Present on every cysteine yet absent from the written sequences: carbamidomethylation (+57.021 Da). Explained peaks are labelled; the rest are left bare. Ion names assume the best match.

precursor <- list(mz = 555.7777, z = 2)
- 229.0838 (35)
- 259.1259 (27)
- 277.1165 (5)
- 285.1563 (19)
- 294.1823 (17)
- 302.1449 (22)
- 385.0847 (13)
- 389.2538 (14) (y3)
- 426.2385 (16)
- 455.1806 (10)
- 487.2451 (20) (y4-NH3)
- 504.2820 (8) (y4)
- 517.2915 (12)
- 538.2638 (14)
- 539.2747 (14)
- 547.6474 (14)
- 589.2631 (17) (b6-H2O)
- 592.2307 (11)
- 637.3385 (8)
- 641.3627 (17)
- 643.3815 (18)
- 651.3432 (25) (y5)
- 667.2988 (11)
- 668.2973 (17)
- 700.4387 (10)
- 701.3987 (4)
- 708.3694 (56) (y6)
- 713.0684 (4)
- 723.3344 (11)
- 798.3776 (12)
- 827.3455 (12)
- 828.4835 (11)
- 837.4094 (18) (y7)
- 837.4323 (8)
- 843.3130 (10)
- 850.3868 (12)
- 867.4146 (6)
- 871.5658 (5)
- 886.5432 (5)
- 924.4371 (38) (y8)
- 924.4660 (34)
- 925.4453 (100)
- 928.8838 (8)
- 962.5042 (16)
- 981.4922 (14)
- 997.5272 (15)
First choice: SVSEGFDTLR (prob. 99%)
PTMs: none | Molecular formula: C47H75N13O18 | Taxon: Caulobacter vibrioides | Residues whose order the peaks leave open: S1-V2, T8-R10

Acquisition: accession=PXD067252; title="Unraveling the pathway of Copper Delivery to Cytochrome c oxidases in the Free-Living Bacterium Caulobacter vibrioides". The sample comes from Caulobacter vibrioides NA1000. Sample conditions: strain: NA1000; material: whole cells. Proteins were proteolysed with trypsin. The spectra were recorded on timsTOF Pro.